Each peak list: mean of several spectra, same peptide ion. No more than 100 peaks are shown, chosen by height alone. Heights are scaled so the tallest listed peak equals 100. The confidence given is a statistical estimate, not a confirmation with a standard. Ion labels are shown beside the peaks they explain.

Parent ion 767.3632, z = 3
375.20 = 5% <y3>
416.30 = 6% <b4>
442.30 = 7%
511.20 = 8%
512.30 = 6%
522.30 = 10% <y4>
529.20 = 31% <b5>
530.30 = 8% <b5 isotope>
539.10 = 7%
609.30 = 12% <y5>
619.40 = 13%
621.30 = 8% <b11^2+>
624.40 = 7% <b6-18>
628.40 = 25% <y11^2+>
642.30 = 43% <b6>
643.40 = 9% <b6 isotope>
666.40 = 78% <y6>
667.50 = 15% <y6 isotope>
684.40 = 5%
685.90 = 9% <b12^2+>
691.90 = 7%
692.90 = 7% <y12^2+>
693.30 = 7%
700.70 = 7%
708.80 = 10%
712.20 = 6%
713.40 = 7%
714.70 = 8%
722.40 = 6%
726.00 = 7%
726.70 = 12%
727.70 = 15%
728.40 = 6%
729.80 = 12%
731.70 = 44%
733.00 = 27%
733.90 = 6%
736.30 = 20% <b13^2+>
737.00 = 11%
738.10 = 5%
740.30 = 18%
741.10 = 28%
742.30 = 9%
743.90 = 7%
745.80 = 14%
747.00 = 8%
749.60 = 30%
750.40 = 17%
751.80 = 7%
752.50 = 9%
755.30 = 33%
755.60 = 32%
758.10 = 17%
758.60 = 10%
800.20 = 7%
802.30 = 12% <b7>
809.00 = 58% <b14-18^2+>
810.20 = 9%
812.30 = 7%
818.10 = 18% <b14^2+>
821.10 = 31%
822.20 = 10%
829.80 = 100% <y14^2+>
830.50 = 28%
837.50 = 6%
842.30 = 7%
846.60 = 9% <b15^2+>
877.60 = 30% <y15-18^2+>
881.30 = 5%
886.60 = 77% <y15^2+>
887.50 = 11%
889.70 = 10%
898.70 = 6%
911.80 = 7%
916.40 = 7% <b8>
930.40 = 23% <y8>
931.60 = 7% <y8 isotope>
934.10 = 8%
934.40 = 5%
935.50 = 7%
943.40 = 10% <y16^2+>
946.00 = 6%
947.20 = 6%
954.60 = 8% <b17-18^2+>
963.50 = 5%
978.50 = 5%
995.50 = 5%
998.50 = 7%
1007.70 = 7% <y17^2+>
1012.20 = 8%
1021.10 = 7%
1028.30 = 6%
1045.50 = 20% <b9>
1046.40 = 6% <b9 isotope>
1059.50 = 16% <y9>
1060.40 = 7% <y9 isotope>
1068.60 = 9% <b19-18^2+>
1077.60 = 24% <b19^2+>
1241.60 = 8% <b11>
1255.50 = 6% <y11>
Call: SAQEILC(cam)NEPVETYGSFDLK
Confidence: near certain, 99%
Mods: carbamidomethylation on C7 | Calculated mass: 2299.0678 Da | Matched intensity: 52% | Bonds covered: 15 of 19

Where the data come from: The sample derives from Schizosaccharomyces pombe. For these spectra the fragmentation method was CID. The fragment scans are low resolution (about ±0.5 m/z).